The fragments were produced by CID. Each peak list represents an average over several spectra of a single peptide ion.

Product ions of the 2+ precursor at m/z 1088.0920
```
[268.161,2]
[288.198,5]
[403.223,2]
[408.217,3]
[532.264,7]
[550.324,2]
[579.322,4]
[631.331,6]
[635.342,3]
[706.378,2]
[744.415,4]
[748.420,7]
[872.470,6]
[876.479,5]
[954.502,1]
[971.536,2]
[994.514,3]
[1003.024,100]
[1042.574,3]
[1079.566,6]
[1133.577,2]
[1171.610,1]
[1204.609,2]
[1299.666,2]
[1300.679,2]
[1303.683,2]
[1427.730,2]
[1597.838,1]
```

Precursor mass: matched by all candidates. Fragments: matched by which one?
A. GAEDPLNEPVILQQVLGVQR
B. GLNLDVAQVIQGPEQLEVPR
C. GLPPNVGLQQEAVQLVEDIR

C, that is, GLPPNVGLQQEAVQLVEDIR. Ion types: b and y; matched: 0 for A, 1 for B and 21 for C.

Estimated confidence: 0.99
Ions assigned:
y18++: 1003.024
y4: 532.264
b8: 748.420
precursor-NH3++: 1079.566
y7: 872.470
y5: 631.331
y2: 288.198
b9: 876.479
y6: 744.415
y18-NH3++: 994.514
int. PPNV: 408.217
b7: 635.342
y9: 1042.574
y8: 971.536
y3: 403.223
b11: 1133.577
b3: 268.161
y11 isotope: 1300.679
b12: 1204.609
b13: 1303.683
y11: 1299.666
y12: 1427.730
y10: 1171.610
y14: 1597.838
y17++: 954.502